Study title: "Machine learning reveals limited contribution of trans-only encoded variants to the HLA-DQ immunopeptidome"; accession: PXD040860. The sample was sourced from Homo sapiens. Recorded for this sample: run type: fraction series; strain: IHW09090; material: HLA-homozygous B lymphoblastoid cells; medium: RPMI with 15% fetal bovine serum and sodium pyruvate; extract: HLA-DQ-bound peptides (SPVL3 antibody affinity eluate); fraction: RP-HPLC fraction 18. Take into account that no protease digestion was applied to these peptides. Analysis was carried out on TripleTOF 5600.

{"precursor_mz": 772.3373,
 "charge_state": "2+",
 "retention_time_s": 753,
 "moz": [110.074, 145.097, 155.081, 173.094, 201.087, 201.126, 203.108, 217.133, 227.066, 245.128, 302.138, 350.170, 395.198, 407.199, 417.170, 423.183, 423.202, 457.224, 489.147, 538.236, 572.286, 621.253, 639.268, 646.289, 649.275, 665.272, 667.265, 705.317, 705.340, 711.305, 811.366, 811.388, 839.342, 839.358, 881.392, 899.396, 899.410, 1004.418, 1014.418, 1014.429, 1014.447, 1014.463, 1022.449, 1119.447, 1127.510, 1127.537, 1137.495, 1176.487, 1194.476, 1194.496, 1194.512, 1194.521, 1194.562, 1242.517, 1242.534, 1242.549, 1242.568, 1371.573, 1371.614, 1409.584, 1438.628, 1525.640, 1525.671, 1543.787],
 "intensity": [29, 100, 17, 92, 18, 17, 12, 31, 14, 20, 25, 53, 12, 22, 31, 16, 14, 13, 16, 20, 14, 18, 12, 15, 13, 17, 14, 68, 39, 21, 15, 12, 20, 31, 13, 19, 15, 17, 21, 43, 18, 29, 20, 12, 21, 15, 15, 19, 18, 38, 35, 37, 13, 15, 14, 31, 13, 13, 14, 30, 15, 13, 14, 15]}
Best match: TAEDLDGHPNSGPFS (prob. 99%)
Modified residues: none
Monoisotopic mass: 1542.6587 Da
Precursor mass error: +0.9 ppm
Bond coverage: 10 of 14
Precursor neutral mass: 1542.660 Da
What each peak is:
- a2, 145.097
- b2, 173.094
- y7, 705.317
- y3, 350.170
- y10, 1014.429
- b12, 1194.496
- int(PF-CO), 217.133
- b8, 839.358
- H immonium, 110.074
- b3, 302.138
- y4, 407.199
- y11, 1127.510
- b14-NH3++, 711.305
- int(PF), 245.128
- y9, 899.396
- b12-H2O, 1176.487
- int(AE), 201.087
- b2-H2O, 155.081
- b11, 1137.495
- b14, 1438.628
- b13++, 646.289
- int(LDGH), 423.202
- y12, 1242.534
- y9-H2O, 881.392
- y13, 1371.573